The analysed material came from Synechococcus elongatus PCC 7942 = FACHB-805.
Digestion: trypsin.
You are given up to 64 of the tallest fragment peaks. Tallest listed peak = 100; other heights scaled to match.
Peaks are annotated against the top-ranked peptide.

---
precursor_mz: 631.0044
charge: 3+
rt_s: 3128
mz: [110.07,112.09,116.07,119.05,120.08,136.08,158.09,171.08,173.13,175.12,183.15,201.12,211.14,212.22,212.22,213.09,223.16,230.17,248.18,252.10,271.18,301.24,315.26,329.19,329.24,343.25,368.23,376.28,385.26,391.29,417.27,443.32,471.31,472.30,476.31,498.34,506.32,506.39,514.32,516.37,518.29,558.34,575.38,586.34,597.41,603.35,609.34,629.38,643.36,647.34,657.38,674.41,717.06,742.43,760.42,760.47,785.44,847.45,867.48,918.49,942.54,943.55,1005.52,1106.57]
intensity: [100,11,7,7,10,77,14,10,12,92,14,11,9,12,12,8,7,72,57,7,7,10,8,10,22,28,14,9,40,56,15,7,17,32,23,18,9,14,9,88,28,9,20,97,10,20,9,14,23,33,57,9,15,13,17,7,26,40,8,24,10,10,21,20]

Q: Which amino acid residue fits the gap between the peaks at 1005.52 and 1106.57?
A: The interval measures 101.05 and matches threonine (T), residue mass 101.05.

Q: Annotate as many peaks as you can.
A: y1 +R = 175.12; y4 +TLE = 518.29; y5 +E = 647.34; y6 +L = 760.42; y7 +S = 847.45; y8 +A = 918.49; y9 +S = 1005.52; y10 +T = 1106.57; b1 +[+229.1629]-I = 343.25; b2 +E = 472.30; b3 +N = 586.34; b4 +A = 657.38; b5 +Q = 785.44; y1-NH3 = 158.09; a1 = 315.26; a3 = 558.34; a4 = 629.38; imm R-NH3 = 112.09; cleaved tag = 230.17

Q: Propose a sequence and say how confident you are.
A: [+229.1629]-IENAQTSASLETLER
ID confidence: very high

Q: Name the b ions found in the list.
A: b1, b2, b3, b4 and b5.

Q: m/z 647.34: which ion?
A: At m/z 647.34 the ion is y5, which denotes the last 5 residues (ETLER), charge 1+.